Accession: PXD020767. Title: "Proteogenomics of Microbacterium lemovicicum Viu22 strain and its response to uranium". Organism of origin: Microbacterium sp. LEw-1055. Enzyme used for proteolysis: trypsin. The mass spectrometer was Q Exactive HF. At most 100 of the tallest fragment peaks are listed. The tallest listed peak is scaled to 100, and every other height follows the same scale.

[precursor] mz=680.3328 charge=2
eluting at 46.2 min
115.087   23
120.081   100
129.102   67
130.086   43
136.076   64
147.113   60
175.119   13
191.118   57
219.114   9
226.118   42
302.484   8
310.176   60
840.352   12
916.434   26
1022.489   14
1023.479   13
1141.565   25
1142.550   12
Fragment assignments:
147.113	y1
310.176	y2
916.434	y8
1141.565	y10
219.114	b2
840.352	b8
129.102	y1-18
130.086	y1-17
191.118	a2
226.118	PQ internal
120.081	imm. F
136.076	imm. Y
Interpretation: FAPQSASEPIYK, carrying a sodium ion in place of a proton (+21.982 Da) at an undetermined site
Confidence: 40%
Competing matches: anything else, 60%
Measured neutral mass: 1358.651 Da